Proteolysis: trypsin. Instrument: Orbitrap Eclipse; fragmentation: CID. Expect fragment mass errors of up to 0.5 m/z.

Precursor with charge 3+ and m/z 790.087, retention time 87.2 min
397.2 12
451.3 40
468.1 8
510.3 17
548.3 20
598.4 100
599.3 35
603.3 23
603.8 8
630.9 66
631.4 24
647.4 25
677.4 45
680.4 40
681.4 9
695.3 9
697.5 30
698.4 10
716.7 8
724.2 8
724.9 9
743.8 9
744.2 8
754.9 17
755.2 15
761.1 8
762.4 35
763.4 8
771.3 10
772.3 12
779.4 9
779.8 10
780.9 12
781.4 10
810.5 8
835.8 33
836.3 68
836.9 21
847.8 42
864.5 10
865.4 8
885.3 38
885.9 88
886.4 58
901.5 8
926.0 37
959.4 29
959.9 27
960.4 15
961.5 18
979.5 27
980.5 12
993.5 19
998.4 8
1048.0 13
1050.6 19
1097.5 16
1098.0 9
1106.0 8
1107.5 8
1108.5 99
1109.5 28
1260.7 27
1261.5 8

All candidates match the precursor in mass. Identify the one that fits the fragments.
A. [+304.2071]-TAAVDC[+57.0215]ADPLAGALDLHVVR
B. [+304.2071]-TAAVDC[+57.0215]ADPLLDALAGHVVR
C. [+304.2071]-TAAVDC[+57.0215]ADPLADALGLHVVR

Choice C, [+304.2071]-TAAVDC[+57.0215]ADPLADALGLHVVR. Ion types: b and y; matched: 14 for A, 13 for B and 17 for C.

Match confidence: strong
Ion assignments: 510.3 is y4; 680.4 is y6; 397.2 is y7^2; 864.5 is y8; 979.5 is y9; 1050.6 is y10; 1260.7 is y12; 630.9 is y12^2; 724.2 is y14^2; 548.3 is b3; 647.4 is b4; 762.4 is b5; 993.5 is b7; 1108.5 is b8; 695.3 is b11^2; 998.4 is b17^2; 1048.0 is b18^2; 1097.5 is b19^2; 779.4 is b13-H2O^2; 835.8 is b14-H2O^2; 681.4 is y6 isotope; 763.4 is b5 isotope; 980.5 is y9 isotope; 1109.5 is b8 isotope